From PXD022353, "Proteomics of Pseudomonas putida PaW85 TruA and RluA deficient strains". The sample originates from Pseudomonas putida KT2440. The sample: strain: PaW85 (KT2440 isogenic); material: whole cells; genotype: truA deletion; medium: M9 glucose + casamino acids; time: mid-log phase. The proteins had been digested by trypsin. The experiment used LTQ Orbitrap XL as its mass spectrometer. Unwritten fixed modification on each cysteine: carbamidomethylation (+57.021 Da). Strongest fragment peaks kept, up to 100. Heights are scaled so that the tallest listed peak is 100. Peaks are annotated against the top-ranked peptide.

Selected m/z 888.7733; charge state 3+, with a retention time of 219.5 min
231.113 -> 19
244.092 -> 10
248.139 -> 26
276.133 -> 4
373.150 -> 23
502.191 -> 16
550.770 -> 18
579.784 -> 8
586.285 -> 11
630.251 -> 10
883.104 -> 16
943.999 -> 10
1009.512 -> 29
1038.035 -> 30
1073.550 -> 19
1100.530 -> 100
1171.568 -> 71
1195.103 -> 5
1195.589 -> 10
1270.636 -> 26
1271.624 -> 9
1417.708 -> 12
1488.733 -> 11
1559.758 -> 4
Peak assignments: 244.092 (internal-NE) | 248.139 (a2) | 276.133 (b2) | 373.150 (b3-17) | 502.191 (b4-17) | 550.770 (y10^2) | 586.285 (y11^2) | 630.251 (b6-17) | 883.104 (precursor-17^3) | 943.999 (y18^2) | 1009.512 (y19^2) | 1038.035 (y20^2) | 1073.550 (y21^2) | 1100.530 (y10) | 1171.568 (y11) | 1195.103 (y23^2) | 1270.636 (y12) | 1417.708 (y13) | 1488.733 (y14) | 1559.758 (y15)
Top hit: QFNEAGMLTLAAFVAPDAEGREQAK
Confidence in the match: 90%
Competing matches: none in contention
Modified residues: none | Molecular formula: C116H182N32O38S | Monoisotopic mass: 2663.3014 Da | Precursor error: -1.2 ppm | Explained intensity: 91% | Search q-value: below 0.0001 | Protein: Sulfate adenylyltransferase subunit 1 (cysNC, Q88NA8) | Protein positions: 532-556 | Neutral mass: 2663.298 Da | Order not shown by the fragments: Q1-F2, N3-E4, L8-L10, P16-K25